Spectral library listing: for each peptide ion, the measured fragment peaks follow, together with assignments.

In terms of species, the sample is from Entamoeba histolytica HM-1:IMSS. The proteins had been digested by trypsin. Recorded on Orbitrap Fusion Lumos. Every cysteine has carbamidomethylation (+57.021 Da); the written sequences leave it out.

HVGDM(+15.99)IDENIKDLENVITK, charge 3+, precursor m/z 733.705
175.119; 32
185.165; 13
187.144; 29
199.181; 13
201.124; 21
209.140; 100 [a2]
213.087; 18
214.086; 39
215.139; 32
230.150; 16 [y2-H2O]
234.124; 27
237.135; 93 [b2]
244.093; 17
244.213; 63
248.161; 84 [y2]
249.124; 14
261.128; 24
262.118; 24
263.070; 18
295.112; 17
300.202; 32
311.139; 70
319.140; 31
320.091; 15 [GDM(+15.99) internal]
339.134; 53
361.245; 32 [y3]
378.097; 14
405.209; 33
410.157; 17
466.255; 23 [y8++]
476.248; 16
486.203; 15
530.307; 16 [y9++]
537.290; 34
569.238; 32
570.243; 34
571.270; 17
587.252; 15
588.254; 17
652.316; 32
669.302; 18 [b6]
708.386; 15 [y12++]
712.373; 19 [precursor-CH4SO+++]
720.335; 15 [b7-CH4SO]
765.400; 58
766.403; 59
784.326; 26 [b7]
816.481; 18 [y7]
837.378; 19
870.399; 20 [b15++]
878.480; 27
905.283; 18
931.511; 54 [y8]
949.990; 33 [y17-CH4SO++]
979.528; 19
980.541; 40
981.988; 28 [y17++]
1004.353; 16
1027.415; 36 [b9]
1059.605; 48 [y9]
1076.502; 14 [b10-CH4SO]
1126.599; 16
1127.604; 34
1140.493; 36 [b10]
Estimated confidence: very high, 99%

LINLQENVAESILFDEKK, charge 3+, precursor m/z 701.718
157.134; 16
159.092; 23
171.113; 7
173.129; 11
175.119; 20
183.113; 5
183.149; 11
185.129; 5
185.165; 16
187.144; 12
197.129; 6
199.181; 61 [a2]
200.139; 19
201.124; 15
211.144; 6
215.139; 14
227.175; 20 [b2]
228.134; 14
229.119; 6
233.165; 5
240.135; 6
242.150; 6
244.093; 7
244.213; 100
258.108; 7
265.118; 23
275.208; 7 [y2]
292.129; 9
293.113; 18
300.203; 38
340.198; 7
341.219; 14 [b3]
350.135; 16
353.721; 9
356.193; 6 [NLQ internal]
404.251; 6 [y3]
454.193; 6
469.209; 6
519.276; 8 [y4]
555.826; 11
620.348; 6
666.345; 13 [y5]
706.435; 73
759.389; 6
779.431; 17 [y6]
816.418; 6 [y14-H2O++]
816.916; 10 [y14-NH3++]
819.527; 9
825.431; 7
892.514; 5 [y7]
906.552; 25
918.507; 8
919.505; 9
938.983; 5 [y16++]
979.548; 14 [y8]
1017.569; 7
1053.619; 5
1108.583; 15 [y9]
1110.641; 33
1179.627; 28 [y10]
1278.695; 6 [y11]
1392.733; 6 [y12]
1393.737; 7 [y12 isotope]
1521.778; 9 [y13]
Estimated confidence: very high, 99%